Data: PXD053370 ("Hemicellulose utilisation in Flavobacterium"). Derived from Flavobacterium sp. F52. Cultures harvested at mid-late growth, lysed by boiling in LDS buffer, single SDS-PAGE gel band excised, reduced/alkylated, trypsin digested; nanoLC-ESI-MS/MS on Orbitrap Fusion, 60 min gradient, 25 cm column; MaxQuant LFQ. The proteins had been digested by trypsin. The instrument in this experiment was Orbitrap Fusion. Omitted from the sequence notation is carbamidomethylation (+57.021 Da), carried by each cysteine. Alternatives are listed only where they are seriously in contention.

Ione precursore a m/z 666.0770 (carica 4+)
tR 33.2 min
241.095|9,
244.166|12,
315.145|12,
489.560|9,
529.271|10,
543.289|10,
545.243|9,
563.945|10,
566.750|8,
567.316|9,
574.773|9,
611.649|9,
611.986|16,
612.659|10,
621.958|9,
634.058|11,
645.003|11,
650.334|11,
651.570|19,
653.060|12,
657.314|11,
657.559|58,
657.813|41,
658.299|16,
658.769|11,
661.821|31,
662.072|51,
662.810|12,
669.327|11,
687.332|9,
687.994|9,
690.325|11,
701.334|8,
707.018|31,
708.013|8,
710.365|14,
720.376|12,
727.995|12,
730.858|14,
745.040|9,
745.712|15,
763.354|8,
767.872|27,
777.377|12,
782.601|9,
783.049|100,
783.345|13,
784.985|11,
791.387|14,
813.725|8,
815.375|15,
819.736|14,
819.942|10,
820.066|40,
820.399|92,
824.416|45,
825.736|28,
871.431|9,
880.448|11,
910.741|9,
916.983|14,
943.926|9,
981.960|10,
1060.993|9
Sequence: WQDLNGDGKIDGNDRDFLGTSLPK
ID confidence: 90%
Close rivals: none in contention
Modified residues: none; Formula: C115H177N33O40; Calculated monoisotopic mass: 2660.2831 Da; Precursor mass error: -1.6 ppm; Intensity explained: 36%; Bond coverage: 10 of 23; Stretches of unproven order: D3-L4, N5-D7, G8-K9, G12-D14, R15-L18, G19-L22, P23-K24
Labelled peaks: 783.049 = y22³⁺, 662.072 = p-NH3⁴⁺ isotope, 824.416 = y15²⁺, 661.821 = p-NH3⁴⁺, 707.018 = y20³⁺, 825.736 = y23³⁺, 767.872 = y14²⁺, 611.986 = y17³⁺ isotope, 710.365 = y13²⁺, 916.983 = y17²⁺, 315.145 = b2, 244.166 = y2, 611.649 = y17³⁺, 687.332 = b18³⁺, 567.316 = y10²⁺